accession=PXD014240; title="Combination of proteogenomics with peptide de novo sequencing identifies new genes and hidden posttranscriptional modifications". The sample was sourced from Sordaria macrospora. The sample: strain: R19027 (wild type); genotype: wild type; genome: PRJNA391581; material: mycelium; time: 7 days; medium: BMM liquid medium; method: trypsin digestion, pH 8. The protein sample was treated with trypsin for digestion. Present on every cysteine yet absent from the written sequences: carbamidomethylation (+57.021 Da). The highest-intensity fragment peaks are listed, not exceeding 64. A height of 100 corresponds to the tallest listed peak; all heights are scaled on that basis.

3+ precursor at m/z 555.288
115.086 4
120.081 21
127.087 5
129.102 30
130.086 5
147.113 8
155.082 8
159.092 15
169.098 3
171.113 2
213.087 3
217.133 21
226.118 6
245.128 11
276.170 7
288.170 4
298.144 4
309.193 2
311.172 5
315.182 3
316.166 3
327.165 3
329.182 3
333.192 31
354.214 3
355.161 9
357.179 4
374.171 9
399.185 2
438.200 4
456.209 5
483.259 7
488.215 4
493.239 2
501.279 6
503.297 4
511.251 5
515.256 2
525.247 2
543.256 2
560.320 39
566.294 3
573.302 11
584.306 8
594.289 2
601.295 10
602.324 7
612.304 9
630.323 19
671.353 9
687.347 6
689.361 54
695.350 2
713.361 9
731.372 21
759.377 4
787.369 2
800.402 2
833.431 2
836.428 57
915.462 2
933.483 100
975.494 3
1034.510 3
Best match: FKGPAETPFEGGIWK (prob. 99%)
Modifications: none
Intensity explained: 83%
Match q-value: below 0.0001
Neutral mass: 1662.842 Da
Residues whose order the peaks leave open: F1-K2, P4-A5, G12-W14
Identified fragments: 120.081 is F immonium; 127.087 is internal GP-CO; 129.102 is y1-H2O; 130.086 is y1-NH3; 147.113 is y1; 155.082 is internal GP; 159.092 is W immonium; 169.098 is internal PA; 171.113 is internal GI; 217.133 is internal PF-CO; 226.118 is internal GPA; 245.128 is internal PF; 276.170 is b2; 315.182 is b3-H2O; 316.166 is b3-NH3; 333.192 is b3; 354.214 is internal KGPA; 355.161 is internal GPAE; 357.179 is internal EGGI; 374.171 is internal PFE; 399.185 is internal PAET; 488.215 is internal PFEGG; 501.279 is b5; 503.297 is y4; 560.320 is y5; 601.295 is internal PFEGGI; 630.323 is b6; 671.353 is y6-H2O; 689.361 is y6; 713.361 is b7-H2O; 731.372 is b7; 759.377 is b14 2+; 836.428 is y7; 933.483 is y8; 975.494 is b9